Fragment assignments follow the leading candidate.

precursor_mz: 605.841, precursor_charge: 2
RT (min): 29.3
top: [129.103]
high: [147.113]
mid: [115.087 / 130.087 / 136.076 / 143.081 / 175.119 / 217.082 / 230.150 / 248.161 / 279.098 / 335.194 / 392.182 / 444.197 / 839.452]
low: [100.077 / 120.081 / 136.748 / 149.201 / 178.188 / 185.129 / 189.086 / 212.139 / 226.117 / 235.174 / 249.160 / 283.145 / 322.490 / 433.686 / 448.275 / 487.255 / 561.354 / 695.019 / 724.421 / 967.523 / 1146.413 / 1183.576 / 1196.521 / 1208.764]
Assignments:
m/z 147.113: y1
m/z 248.161: y2
m/z 335.194: y3
m/z 448.275: y4
m/z 561.354: y5
m/z 724.421: y6
m/z 839.452: y7
m/z 143.081: b2
m/z 487.255: b5
m/z 129.103: y1-H2O
m/z 130.087: y1-NH3
m/z 230.150: y2-H2O
m/z 226.117: b3-H2O
m/z 115.087: a2
m/z 189.086: int(ST)
m/z 279.098: int(DY)
m/z 392.182: int(DYL)
m/z 136.076: imm. Y
Match: AATKDYLISTK (0.99)
Bonds covered: 8 of 10

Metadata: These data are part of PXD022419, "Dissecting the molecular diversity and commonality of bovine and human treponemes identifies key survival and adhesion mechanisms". Experimental condition: material: cell pellet. Digested with trypsin. Analysis was carried out on Q Exactive.